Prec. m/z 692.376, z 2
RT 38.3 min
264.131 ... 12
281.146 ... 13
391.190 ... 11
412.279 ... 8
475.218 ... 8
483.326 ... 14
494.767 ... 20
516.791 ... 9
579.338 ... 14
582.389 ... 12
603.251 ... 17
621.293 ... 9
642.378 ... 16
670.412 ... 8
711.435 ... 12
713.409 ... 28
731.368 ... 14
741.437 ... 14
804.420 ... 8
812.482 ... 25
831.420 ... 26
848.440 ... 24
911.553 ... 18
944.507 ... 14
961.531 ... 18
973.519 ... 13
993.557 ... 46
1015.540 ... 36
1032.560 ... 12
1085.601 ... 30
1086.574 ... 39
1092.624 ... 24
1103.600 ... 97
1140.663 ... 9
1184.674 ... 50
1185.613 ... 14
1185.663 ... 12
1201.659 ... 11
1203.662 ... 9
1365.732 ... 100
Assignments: {"y2 +VY": 281.146, "y9": 993.557, "y10 +V": 1092.624, "b3 +QYV": 391.190, "b5 +TE": 621.293, "b7 +KV": 848.440, "b8 +L": 961.531, "b9 +A": 1032.560, "b9^2+": 516.791, "b10 +A": 1103.600, "b4-NH3": 475.218, "b6-H2O": 731.368, "b7-NH3": 831.420, "b8-NH3": 944.507, "b9-NH3": 1015.540, "b10-H2O": 1085.601, "b10-NH3": 1086.574, "b11-H2O": 1184.674, "b11-NH3": 1185.663, "a2": 264.131}
Putative peptide: QYVTEKVLAAVY (99%)
Modifications: none
Chemical formula: C65H102N14O19
Calculated mass: 1382.7446 Da
Explained intensity: 58%
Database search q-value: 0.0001
Precursor neutral mass: 1382.737 Da
Residues whose order the peaks leave open: Q1-Y2, T4-E5, K6-V7, V11-Y12

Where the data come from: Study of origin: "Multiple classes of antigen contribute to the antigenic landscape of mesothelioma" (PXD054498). organism=Homo sapiens. Sample details: material: pleural effusion cells; clinical group: epithelioid malignant pleural mesothelioma; extract: HLA class I peptides (W6/32 immunoprecipitation). The peptides were measured without protease digestion. Source instrument: Bruker Daltonics timsTOF series.